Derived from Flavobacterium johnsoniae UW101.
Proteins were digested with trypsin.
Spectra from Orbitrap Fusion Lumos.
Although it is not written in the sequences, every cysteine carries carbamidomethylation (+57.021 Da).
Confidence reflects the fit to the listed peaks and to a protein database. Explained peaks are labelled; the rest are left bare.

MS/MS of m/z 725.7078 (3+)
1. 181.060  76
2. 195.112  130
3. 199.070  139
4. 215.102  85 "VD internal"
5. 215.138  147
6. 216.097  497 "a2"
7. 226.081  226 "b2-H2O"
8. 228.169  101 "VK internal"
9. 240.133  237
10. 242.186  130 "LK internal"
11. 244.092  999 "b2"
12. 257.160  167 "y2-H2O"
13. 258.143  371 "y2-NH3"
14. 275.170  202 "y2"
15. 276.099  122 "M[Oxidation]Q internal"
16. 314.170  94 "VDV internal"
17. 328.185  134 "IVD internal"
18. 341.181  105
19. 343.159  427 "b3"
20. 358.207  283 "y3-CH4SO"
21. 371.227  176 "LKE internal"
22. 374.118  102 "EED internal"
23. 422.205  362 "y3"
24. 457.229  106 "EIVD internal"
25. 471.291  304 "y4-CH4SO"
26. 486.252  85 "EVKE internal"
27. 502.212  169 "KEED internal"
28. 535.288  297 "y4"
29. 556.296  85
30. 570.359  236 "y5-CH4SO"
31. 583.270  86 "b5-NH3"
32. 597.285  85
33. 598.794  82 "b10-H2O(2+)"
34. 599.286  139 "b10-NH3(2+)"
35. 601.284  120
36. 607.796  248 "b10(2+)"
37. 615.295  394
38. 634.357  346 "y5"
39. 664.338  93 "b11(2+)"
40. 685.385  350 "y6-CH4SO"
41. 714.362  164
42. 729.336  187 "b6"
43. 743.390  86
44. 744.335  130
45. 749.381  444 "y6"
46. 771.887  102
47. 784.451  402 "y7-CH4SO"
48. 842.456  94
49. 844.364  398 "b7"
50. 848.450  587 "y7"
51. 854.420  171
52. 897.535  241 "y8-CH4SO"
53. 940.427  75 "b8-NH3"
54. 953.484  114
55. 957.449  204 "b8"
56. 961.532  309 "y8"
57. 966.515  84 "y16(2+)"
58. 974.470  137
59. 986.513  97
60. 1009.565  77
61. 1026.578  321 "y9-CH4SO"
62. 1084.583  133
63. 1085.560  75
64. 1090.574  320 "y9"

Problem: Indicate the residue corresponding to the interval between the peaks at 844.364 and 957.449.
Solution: Subtraction gives 113.085, which matches the residue mass of leucine or isoleucine (L/I) (113.084).

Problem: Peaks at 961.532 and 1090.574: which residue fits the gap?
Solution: The observed gap, 129.042, agrees with the residue mass of glutamate (E), 129.043.

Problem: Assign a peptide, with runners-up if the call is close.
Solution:
#1 NEVKEEDLKEIVDVLM[Oxidation]QK	99%